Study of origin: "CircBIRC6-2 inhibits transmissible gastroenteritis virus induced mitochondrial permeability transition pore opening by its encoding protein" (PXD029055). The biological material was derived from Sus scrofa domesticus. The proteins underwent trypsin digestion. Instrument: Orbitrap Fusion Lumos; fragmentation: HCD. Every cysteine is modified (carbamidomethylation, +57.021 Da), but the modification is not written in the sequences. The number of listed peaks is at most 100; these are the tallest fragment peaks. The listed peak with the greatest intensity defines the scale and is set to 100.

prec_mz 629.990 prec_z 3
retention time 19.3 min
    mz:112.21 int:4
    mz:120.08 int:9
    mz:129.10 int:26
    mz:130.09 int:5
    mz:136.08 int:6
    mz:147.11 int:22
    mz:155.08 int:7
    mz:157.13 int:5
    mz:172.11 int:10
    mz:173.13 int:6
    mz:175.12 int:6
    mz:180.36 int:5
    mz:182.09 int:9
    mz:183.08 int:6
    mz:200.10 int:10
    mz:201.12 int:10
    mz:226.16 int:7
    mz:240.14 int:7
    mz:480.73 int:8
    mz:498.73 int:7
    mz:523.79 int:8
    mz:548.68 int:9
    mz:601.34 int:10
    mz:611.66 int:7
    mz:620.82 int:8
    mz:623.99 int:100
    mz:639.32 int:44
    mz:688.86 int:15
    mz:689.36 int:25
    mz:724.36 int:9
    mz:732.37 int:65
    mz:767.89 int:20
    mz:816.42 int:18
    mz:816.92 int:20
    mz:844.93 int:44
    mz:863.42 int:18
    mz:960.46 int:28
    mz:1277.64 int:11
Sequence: QAGPASVPLRTEEEFEK (prob. 0.90)
Theoretical neutral mass: 1886.9374 Da
Backbone bonds with an ion: 7 of 16
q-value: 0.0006
Peak annotations: 147.11 [y1], 1277.64 [y10], 639.32 [y10^2], 688.86 [y11^2], 732.37 [y12^2], 767.89 [y13^2], 816.42 [y14^2], 844.93 [y15^2], 200.10 [b2], 129.10 [y1-18], 130.09 [y1-17], 182.09 [b2-18], 183.08 [b2-17], 724.36 [b14-18^2], 172.11 [a2], 623.99 [precursor-18^3], 155.08 [int GP], 120.08 [imm(F)], 689.36 [y11^2 M+1], 816.92 [y14^2 M+1]